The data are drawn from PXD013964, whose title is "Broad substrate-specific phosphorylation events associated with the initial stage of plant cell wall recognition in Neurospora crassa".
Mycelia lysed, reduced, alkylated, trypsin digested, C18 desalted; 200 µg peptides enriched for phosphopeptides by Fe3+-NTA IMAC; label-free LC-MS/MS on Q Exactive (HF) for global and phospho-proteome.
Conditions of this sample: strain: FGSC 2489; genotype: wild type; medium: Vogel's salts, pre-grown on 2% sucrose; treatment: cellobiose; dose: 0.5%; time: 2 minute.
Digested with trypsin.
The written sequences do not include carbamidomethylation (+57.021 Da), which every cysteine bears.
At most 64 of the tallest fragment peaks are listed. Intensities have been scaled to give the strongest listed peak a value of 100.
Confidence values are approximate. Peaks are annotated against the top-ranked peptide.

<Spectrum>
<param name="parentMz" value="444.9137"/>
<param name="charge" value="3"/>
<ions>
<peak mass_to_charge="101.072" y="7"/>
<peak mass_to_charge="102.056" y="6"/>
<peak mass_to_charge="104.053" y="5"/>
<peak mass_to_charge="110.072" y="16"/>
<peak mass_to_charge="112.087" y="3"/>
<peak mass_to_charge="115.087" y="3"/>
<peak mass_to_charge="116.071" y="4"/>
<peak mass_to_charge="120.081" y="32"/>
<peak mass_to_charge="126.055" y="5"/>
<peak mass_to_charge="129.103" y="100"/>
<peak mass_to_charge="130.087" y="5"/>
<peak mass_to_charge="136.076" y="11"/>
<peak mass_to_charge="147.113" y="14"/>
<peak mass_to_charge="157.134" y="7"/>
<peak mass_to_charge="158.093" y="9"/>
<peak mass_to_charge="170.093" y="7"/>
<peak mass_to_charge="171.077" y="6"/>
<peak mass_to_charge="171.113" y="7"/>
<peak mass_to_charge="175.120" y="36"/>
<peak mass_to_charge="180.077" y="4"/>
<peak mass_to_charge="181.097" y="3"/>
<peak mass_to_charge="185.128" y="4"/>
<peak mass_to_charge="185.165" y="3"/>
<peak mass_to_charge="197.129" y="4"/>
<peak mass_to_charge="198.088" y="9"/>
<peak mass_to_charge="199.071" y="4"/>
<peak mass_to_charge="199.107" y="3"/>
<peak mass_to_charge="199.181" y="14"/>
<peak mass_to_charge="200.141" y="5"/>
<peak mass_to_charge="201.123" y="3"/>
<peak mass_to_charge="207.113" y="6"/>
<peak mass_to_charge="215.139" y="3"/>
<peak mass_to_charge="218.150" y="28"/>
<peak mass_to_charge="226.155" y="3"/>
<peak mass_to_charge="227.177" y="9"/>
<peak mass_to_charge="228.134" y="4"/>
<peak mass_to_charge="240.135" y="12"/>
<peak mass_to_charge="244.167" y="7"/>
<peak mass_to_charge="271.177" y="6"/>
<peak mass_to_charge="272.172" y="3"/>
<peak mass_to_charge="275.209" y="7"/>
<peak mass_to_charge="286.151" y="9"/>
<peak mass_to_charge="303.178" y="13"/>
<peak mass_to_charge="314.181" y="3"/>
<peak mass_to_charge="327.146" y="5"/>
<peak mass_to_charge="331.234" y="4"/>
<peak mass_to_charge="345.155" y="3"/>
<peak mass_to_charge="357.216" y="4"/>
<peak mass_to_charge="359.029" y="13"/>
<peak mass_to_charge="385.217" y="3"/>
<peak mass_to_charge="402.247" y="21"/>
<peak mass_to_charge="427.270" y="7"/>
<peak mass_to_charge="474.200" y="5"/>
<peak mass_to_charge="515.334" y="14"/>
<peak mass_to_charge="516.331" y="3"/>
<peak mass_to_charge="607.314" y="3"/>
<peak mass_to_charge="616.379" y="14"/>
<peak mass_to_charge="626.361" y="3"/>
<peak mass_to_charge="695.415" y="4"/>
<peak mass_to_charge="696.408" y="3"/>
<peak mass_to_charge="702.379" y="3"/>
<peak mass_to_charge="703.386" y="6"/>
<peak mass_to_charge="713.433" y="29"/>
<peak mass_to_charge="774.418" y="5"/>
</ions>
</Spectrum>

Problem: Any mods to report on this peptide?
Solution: Negative.

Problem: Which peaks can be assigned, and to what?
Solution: 175.12 is y1 | 303.18 is y2 | 402.25 is y3 | 515.33 is y4 | 616.38 is y5 | 713.43 is y6 | 357.22 is y6²⁺ | 158.09 is y1-NH3 | 286.15 is y2-NH3 | 385.22 is y3-NH3 | 695.42 is y6-H2O | 696.41 is y6-NH3 | 198.09 is b2-H2O | 199.07 is b2-NH3 | 345.16 is b3-H2O | 474.20 is b4-H2O | 101.07 is a1 | 102.06 is E immonium | 112.09 is R-NH3 immonium | 120.08 is F immonium

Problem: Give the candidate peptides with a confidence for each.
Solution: QSFEKPTLVQR (confidence 0.99)

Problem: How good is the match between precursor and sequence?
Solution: The calculated value is m/z 444.9139, and the resulting error is -0.4 ppm.

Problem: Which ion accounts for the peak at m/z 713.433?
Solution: The peak at m/z 713.433 is the ion y6, which here means the last 6 residues (PTLVQR), charge 1+.

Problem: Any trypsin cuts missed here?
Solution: Missed sites: 0.

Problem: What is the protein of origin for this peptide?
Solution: ATP-dependent RNA helicase dbp-9 (dbp-9, Q7S6F3), residues 113 to 123.